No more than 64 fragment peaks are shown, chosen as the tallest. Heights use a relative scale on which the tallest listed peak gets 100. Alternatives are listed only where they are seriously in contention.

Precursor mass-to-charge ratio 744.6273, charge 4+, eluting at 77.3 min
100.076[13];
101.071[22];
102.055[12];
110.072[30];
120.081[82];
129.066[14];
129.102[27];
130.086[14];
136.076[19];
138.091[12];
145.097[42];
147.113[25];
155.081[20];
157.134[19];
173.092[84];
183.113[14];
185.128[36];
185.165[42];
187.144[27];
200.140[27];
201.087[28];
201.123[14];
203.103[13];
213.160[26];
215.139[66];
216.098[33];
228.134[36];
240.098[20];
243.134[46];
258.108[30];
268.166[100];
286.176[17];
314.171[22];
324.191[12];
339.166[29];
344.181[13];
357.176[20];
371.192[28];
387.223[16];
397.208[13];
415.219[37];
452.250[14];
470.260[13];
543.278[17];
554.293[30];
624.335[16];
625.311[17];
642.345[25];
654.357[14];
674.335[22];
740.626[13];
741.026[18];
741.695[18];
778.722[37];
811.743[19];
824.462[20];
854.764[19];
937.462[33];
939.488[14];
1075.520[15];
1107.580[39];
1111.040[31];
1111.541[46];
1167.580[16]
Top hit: ATLEQVIAEFPEHAGQFPADGLHQLEK
ID confidence: near certain
Calculated mass: 2974.4825 Da; Precursor error: -0.8 ppm; Explained intensity: 89%; Backbone bonds with an ion: 14 of 26; Protein match: Uncharacterized protein YhaN (yhaN, O08455)
Assignments: 268.17 b3-H2O | 173.09 b2 | 120.08 imm(F) | 215.14 int TL | 1111.54 y20^2+ isotope | 243.13 int LE | 145.10 a2 | 185.17 int VI-CO | 1107.58 y10 | 778.72 y21^3+ | 415.22 b4 | 185.13 int IA | 228.13 int QV | 937.46 y17^2+ | 1111.04 y20^2+ | 554.29 y10^2+ | 258.11 int EQ | 110.07 imm(H) | 339.17 int EQV-H2O | 371.19 int LEQ | 201.09 int AE | 187.14 int TL-CO | 129.10 y1-H2O | 200.14 int QV-CO | 213.16 int VI | 642.35 b6 | 147.11 y1 | 314.17 int IAE | 674.34 y18^3+ | 101.07 imm(Q) | 240.10 int EQ-H2O | 357.18 int EQV | 824.46 y7 | 155.08 b2-H2O | 157.13 int IA-CO | 811.74 y22^3+ | 741.03 y20^3+ | 625.31 y17^3+ | 286.18 b3 | 543.28 b5 | 387.22 a4 | 624.34 b6-H2O | 1167.58 y21^2+ | 1075.52 y19^2+ | 654.36 y5 | 939.49 y8 | 130.09 y1-NH3 | 129.07 int AG | 344.18 int TLE | 397.21 b4-H2O | 470.26 int LEQV | 102.06 imm(E)

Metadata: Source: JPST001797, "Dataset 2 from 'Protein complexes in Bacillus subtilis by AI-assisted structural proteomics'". The sample analysed here came from Bacillus subtilis subsp. subtilis str. 168. Proteins were proteolysed with trypsin. Instrument | Q Exactive HF.